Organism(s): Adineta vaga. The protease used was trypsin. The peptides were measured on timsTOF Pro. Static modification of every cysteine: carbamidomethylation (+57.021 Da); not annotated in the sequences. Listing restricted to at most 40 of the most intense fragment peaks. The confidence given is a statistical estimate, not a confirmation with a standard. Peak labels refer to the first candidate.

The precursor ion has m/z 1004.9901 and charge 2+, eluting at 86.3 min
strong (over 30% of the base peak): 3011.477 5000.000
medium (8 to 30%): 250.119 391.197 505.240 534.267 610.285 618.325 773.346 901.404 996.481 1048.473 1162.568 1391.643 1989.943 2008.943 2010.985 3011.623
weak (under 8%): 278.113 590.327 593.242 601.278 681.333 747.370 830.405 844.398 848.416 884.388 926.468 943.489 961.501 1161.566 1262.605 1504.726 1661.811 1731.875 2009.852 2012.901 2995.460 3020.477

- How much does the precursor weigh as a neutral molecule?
  2007.966 Da, where the mass equals 2 times (m/z − 1.00728).

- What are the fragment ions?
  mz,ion
505.240,b4
618.325,b5
391.197,b3
901.404,y7
610.285,y5
773.346,y6
996.481,prec-NH3^2+
1391.643,y11
250.119,a2
1048.473,y8
1262.605,y10
848.416,b7
961.501,b8
747.370,b6
590.327,a5
278.113,b2
1504.726,y12
943.489,b8-H2O
1161.566,y9
830.405,b7-H2O

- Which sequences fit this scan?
  - NYLNIETLFQYGQYDK, probability 99%

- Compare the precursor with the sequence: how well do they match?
  Error in ppm: +3.9 (calculated m/z 1004.9862).

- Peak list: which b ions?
  b2, b3, b4, b5, b6, b7 and b8.

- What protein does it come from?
  Acetyl-CoA carboxylase (XAT740_LOCUS257, A0A813PB11, Adineta ricciae), residues 1000 to 1015 (other genes whose proteins hold it: 15).

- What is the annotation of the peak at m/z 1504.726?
  The ion y12 gives the peak at m/z 1504.726; it corresponds to the last 12 residues (IETLFQYGQYDK), charge 1+.